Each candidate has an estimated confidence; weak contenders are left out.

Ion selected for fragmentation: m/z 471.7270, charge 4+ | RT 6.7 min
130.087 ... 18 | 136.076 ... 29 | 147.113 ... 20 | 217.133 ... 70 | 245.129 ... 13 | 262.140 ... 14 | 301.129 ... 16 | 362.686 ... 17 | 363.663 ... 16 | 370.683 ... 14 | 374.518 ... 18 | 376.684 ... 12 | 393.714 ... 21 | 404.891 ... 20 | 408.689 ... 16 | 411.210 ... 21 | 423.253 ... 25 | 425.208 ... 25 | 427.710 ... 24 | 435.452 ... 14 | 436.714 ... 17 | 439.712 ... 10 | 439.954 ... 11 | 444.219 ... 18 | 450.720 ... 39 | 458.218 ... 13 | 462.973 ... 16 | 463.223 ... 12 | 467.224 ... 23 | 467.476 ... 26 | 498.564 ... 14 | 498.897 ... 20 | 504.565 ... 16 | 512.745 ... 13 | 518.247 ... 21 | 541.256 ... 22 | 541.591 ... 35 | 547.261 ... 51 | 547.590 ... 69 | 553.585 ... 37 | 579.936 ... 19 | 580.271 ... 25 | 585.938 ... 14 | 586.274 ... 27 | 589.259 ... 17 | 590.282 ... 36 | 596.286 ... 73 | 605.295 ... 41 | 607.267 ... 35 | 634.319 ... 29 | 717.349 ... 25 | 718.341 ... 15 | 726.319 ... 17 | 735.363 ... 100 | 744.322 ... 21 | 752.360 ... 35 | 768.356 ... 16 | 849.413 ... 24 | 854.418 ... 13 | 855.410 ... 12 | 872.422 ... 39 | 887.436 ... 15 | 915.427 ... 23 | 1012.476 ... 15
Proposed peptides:
1) PFHRSSHYHTSREDK - near certain
Elemental formula: C81H118N28O25
Explained intensity: 53%
Bond coverage: 8 of 14
Protein: Zinc finger CCHC domain-containing protein 7 (ZCCHC7, Q8N3Z6)
Protein positions: 494-508
Taxon: Homo sapiens
Measured neutral mass: 1882.879 Da
Order taken from the database: H3-H7, S11-E13
Peaks accounted for:
130.087 ... 18 y1-NH3 | 136.076 ... 29 imm. Y | 147.113 ... 20 y1 | 217.133 ... 70 a2 | 245.129 ... 13 b2 | 262.140 ... 14 y2 | 301.129 ... 16 HY internal | 362.686 ... 17 ? | 363.663 ... 16 ? | 370.683 ... 14 ? | 374.518 ... 18 ? | 376.684 ... 12 ? | 393.714 ... 21 ? | 404.891 ... 20 ? | 408.689 ... 16 ? | 411.210 ... 21 ? | 423.253 ... 25 ? | 425.208 ... 25 b7^2 | 427.710 ... 24 y7-H2O^2 | 435.452 ... 14 ? | 436.714 ... 17 y7^2 | 439.712 ... 10 ? | 439.954 ... 11 ? | 444.219 ... 18 ? | 450.720 ... 39 ? | 458.218 ... 13 ? | 462.973 ... 16 ? | 463.223 ... 12 ? | 467.224 ... 23 parent-H2O^4 | 467.476 ... 26 parent-NH3^4 | 498.564 ... 14 ? | 498.897 ... 20 ? | 504.565 ... 16 ? | 512.745 ... 13 ? | 518.247 ... 21 y8^2 | 541.256 ... 22 ? | 541.591 ... 35 b13^3 | 547.261 ... 51 y13^3 | 547.590 ... 69 y13^3 M+1 | 553.585 ... 37 ? | 579.936 ... 19 b14^3 | 580.271 ... 25 b14^3 M+1 | 585.938 ... 14 ? | 586.274 ... 27 ? | 589.259 ... 17 ? | 590.282 ... 36 ? | 596.286 ... 73 y14^3 | 605.295 ... 41 ? | 607.267 ... 35 ? | 634.319 ... 29 y5 | 717.349 ... 25 y6-H2O | 718.341 ... 15 y6-NH3 | 726.319 ... 17 ? | 735.363 ... 100 y6 | 744.322 ... 21 ? | 752.360 ... 35 ? | 768.356 ... 16 ? | 849.413 ... 24 b7 | 854.418 ... 13 y7-H2O | 855.410 ... 12 ? | 872.422 ... 39 y7 | 887.436 ... 15 ? | 915.427 ... 23 ? | 1012.476 ... 15 b8

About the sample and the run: Species of origin: Homo sapiens. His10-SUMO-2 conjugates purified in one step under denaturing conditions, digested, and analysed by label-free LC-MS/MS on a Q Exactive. Experimental condition: strain: U2OS; treatment: hydroxyurea; time: 24 h; extract: His10-SUMO-2 conjugate purification (denaturing). The proteins were cleaved with trypsin. Fragment ions were generated by HCD.